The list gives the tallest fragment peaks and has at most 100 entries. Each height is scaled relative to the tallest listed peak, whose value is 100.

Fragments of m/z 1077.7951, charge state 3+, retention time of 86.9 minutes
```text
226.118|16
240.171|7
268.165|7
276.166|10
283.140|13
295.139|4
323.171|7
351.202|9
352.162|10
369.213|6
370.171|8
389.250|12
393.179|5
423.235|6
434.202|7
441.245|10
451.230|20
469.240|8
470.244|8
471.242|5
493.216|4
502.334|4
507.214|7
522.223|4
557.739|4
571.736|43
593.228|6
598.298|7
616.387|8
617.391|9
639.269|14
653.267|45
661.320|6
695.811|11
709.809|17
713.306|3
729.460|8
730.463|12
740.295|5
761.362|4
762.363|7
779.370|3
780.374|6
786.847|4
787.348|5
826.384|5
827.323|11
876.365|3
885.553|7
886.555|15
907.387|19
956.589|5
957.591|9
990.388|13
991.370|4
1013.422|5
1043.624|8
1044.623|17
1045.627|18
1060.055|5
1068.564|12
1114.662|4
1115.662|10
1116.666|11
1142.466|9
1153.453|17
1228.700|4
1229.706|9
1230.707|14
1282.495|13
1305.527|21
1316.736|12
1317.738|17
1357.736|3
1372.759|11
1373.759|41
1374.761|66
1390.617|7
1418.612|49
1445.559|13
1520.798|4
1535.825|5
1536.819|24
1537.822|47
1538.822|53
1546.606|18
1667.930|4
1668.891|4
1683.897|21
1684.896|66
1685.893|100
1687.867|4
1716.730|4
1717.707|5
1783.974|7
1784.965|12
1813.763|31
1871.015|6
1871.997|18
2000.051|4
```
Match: (pyro)-QASADHPWHEYIPGITYEYYSSMEMDK (prob. 99%)
PTMs: cyclisation to pyroglutamate on the N-terminus | Intensity explained: 30% | Protein's organism: Paracoccus denitrificans | Neutral mass: 3230.363 Da | Residues whose order the peaks leave open: Q1-H6, P7-W8, P13-G14, M25-K27
Annotated peaks:
mz,ion
268.165,IPG internal
369.213,PGIT internal
393.179,y_3
507.214,b_9^2
522.223,y_4
571.736,b_10^2
593.228,b_6
653.267,y_5
661.320,PGITYE internal
709.809,b_12^2
713.306,PWHEY internal
740.295,y_6
786.847,b_14^2
787.348,b_14^2 isotope
826.384,PWHEYI internal
827.323,y_7
876.365,b_8
907.387,y_15^2
990.388,y_8
1013.422,b_9
1142.466,b_10
1153.453,y_9
1282.495,y_10
1305.527,b_11
1390.617,a_12
1418.612,b_12
1445.559,y_11
1546.606,y_12
1813.763,y_15

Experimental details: The sample is from Paracoccus denitrificans SD1. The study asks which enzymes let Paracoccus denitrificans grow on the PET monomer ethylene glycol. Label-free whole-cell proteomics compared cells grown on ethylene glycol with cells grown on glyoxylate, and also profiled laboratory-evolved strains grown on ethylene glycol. The protein sample was treated with trypsin for digestion. Which instrument and fragmentation? Orbitrap Exploris 480 and HCD.